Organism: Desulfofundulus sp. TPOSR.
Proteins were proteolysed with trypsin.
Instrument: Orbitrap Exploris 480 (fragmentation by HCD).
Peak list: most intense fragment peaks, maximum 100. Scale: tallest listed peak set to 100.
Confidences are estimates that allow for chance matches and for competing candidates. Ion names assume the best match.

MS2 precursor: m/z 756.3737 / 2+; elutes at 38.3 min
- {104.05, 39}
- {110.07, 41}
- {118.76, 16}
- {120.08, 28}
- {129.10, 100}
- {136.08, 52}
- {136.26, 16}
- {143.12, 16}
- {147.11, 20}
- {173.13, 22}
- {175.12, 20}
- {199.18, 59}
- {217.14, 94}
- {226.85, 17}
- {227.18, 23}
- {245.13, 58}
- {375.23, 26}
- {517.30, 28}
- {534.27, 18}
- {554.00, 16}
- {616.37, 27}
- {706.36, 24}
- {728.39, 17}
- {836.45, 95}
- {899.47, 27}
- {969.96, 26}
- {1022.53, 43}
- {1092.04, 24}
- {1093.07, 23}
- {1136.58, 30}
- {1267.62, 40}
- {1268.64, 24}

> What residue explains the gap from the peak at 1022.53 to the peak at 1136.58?
That is a gap of 114.05, so it matches asparagine (N) (residue mass 114.04).

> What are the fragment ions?
147.11,y1 +K
375.23,y3 +VE
517.30,y5 +AA
616.37,y6 +V
836.45,y8 +GY
1022.53,y9 +W
1136.58,y10 +N
1267.62,y11 +M
245.13,b2 +ML
129.10,y1-H2O
217.14,a2
104.05,immonium M
136.08,immonium Y

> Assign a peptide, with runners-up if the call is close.
MLMNWGYVAAVEK, 99%

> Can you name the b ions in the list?
b2.

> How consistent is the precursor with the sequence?
The calculated value is m/z 756.3729, and the resulting error is +1.1 ppm.

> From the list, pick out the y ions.
y1, y3, y5, y6, y8, y9, y10 and y11.